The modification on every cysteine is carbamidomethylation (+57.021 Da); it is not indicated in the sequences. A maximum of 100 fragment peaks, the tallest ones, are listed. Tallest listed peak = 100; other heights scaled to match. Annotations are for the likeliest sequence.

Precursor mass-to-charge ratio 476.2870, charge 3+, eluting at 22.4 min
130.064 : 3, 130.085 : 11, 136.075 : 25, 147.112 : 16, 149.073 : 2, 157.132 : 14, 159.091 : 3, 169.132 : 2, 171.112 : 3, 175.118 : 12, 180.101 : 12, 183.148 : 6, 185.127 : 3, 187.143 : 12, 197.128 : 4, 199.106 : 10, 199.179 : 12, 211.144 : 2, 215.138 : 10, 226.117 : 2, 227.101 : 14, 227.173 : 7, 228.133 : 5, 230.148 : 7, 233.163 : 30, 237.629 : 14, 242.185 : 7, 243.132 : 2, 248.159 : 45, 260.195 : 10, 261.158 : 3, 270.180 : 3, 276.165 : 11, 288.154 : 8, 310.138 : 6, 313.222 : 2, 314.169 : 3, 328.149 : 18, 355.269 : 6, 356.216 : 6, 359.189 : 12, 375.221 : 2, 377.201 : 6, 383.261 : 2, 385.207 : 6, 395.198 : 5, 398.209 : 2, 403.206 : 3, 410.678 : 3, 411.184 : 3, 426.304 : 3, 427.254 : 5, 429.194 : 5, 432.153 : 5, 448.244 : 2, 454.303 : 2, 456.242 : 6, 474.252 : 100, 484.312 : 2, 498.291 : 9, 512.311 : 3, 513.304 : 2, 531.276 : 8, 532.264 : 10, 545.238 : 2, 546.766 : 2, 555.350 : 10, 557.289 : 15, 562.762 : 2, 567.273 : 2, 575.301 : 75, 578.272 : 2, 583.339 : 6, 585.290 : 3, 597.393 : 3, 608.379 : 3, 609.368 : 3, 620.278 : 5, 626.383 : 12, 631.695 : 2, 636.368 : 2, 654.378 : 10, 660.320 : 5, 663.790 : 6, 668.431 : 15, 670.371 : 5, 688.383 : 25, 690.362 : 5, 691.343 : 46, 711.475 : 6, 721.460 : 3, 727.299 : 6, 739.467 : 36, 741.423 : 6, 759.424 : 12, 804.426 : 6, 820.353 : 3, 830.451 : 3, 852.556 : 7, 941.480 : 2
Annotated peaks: 147.112 y1 +K, 248.159 y2 +T, 377.201 y3 +E, 474.252 y4 +P, 237.629 y4++, 575.301 y5 +T, 288.154 y5++, 688.383 y6 +I, 759.424 y7 +A, 830.451 y8 +A, 242.185 b2 +IK, 355.269 b3 +L, 597.393 b5 +LE, 668.431 b6 +A, 739.467 b7 +A, 852.556 b8 +I, 130.085 y1-NH3, 230.148 y2-H2O, 359.189 y3-H2O, 180.101 y3-H2O++, 456.242 y4-H2O, 557.289 y5-H2O, 670.371 y6-H2O, 941.480 y9-H2O, 169.132 b3-H2O++, 721.460 b7-H2O, 711.475 a7, 157.132 int(AI-CO), 171.112 int(TP-CO), 185.127 int(AI), 187.143 int(IT-CO), 197.128 int(IT-H2O), 199.106 int(TP), 199.179 int(LL-CO), 215.138 int(IT), 227.101 int(PE), 227.173 int(LL), 243.132 int(LE), 310.138 int(TPE-H2O), 314.169 int(LEA), 328.149 int(TPE), 356.216 int(LLE), 385.207 int(LEAA), 427.254 int(LLEA), 429.194 int(TPET), 484.312 int(KLLE)
Candidate: IKLLEAAITPETK
Probability: 0.99
Modifications: none; Calculated monoisotopic mass: 1425.8443 Da; Intensity explained: 64%; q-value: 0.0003; Source protein: Cystathionine gamma-lyase (CTH, P32929); Protein positions: 140-152; Species: Homo sapiens; Neutral mass: 1425.839 Da; Order taken from the database: I1-K2, L4-E5

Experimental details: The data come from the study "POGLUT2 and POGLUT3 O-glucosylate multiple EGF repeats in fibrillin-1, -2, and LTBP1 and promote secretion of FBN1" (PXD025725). This one is from Homo sapiens. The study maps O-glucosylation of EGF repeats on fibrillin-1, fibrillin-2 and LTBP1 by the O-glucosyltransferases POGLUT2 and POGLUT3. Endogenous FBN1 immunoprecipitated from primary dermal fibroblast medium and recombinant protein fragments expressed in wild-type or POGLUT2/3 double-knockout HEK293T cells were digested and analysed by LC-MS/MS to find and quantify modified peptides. Experimental condition: strain: HEK293T; material: recombinant protein purified from conditioned medium; genotype: wild type; protein: LTBP1. The proteins were cleaved with trypsin. The spectra come from Q Exactive, and fragmentation was by HCD.